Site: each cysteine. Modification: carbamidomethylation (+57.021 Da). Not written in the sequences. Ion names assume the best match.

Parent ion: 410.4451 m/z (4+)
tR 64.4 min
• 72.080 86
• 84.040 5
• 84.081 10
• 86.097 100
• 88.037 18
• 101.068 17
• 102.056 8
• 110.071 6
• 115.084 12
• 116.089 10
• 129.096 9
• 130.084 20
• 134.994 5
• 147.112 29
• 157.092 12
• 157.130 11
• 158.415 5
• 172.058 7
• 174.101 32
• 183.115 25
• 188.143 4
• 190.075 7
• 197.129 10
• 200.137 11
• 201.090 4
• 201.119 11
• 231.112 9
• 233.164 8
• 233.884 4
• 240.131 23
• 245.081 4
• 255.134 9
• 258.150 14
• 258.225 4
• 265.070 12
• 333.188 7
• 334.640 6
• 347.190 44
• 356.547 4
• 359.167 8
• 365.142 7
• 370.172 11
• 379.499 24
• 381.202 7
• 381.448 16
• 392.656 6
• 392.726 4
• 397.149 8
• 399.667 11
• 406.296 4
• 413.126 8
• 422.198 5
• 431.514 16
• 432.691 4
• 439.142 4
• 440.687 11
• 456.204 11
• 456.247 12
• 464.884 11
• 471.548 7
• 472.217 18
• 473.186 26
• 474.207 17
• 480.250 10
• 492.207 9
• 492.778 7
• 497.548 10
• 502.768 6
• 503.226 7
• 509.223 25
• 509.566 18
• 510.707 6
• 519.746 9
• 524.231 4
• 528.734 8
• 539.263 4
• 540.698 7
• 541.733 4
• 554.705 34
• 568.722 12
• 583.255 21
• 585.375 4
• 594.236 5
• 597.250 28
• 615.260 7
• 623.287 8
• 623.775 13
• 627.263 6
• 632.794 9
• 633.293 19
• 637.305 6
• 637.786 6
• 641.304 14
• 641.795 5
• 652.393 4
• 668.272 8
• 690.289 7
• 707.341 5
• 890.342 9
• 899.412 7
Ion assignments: 72.080 is immonium V, 84.081 is immonium K-NH3, 86.097 is immonium L/I, 88.037 is immonium D, 102.056 is immonium E, 147.112 is y1, 174.101 is y3^2, 258.150 is y2-H2O, 347.190 is y3, 399.667 is y8^2, 456.204 is y9^2, 473.186 is b4, 539.263 is y11-H2O^2, 597.250 is b6-H2O, 615.260 is b6, 632.794 is y13-NH3^2, 641.304 is y13^2
Plausible peptides:
#1 LDEDAALLAADGVAEK + a calcium ion in place of two protons (+37.947 Da) (site open), probability 40%
Neutral mass: 1637.751 Da

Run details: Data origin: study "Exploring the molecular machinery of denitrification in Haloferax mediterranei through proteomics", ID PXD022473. organism=Haloferax mediterranei ATCC 33500. Sample details: strain: R-4 (ATCC 33500); material: membrane fraction (detergent micelles); genotype: wild type; treatment: anaerobic with 50 mM nitrate (denitrifying); time: 6 days anaerobic incubation; medium: 20% salt water with 0.5% yeast extract; extract: Triton X-100 solubilised membrane proteins; method: reversed-phase peptide LC, positive ESI QTOF, Auto MS/MS. Cleaved with trypsin. The method of fragmentation was CID.